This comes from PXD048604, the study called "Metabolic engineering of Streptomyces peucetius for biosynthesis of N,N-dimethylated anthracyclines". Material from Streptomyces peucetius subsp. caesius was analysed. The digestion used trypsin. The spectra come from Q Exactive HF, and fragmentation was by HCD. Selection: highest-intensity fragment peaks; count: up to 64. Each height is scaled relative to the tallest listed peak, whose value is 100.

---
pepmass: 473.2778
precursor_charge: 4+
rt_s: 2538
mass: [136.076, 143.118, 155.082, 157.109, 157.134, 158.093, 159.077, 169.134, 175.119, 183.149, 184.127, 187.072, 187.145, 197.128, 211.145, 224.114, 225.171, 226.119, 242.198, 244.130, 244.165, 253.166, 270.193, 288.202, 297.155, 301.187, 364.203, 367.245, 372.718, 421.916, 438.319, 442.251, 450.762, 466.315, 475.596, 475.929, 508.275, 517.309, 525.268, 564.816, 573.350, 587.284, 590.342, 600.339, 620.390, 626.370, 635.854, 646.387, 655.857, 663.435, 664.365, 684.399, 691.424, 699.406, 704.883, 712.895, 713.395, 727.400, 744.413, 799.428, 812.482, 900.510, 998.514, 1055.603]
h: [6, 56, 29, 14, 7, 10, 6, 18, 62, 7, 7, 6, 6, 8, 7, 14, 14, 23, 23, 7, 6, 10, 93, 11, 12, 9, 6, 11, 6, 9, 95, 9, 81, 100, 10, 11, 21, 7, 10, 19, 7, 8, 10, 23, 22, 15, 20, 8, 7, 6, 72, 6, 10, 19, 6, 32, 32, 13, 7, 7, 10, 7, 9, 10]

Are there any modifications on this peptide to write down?
No, nothing to report.

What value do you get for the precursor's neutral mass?
1889.082 Da, i.e. (m/z − 1.00728) × 4.

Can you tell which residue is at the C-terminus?
Arginine [R].

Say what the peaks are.
175.119 = y1 +R, 372.718 = y5++, 900.510 = y7 +GV, 450.762 = y7++, 508.275 = y8++ +D, 564.816 = y9++ +L, 600.339 = y10++ +A, 635.854 = y11++ +A, 664.365 = y12++ +G, 712.895 = y13++ +P, 475.596 = y13+++, 270.193 = b2 +RL, 367.245 = b3 +P, 184.127 = b3++, 466.315 = b4 +V, 620.390 = b6 +PG, 691.424 = b7 +A, 157.109 = y1-H2O, 158.093 = y1-NH3, 590.342 = y4-NH3, 727.400 = y5-NH3, 364.203 = y5-NH3++, 442.251 = y7-NH3++, 998.514 = y8-NH3, 655.857 = y12-NH3++, 253.166 = b2-NH3, 242.198 = a2, 438.319 = a4, 663.435 = a7, 155.082 = int(PG), 169.134 = int(PV-CO), 183.149 = int(LP-CO), 197.128 = int(PV), 211.145 = int(LP), 226.119 = int(PGA), 297.155 = int(PGAA), 525.268 = int(PGAALD), 136.076 = imm Y, 475.929 = y13+++ iso1, 713.395 = y13++ iso1

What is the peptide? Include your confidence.
RLPVPGAALDGVHYLRR
Match confidence: very strong

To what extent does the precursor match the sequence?
The computed m/z is 473.2760; the error is therefore +3.9 ppm.

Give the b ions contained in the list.
b2, b3, b4, b6 and b7.

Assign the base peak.
For m/z 466.315, the assignment is b4: the first 4 residues (RLPV), charge 1+.

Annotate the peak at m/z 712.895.
Assignment for m/z 712.895: y13++, i.e. the last 13 residues (PGAALDGVHYLRR), charge 2+.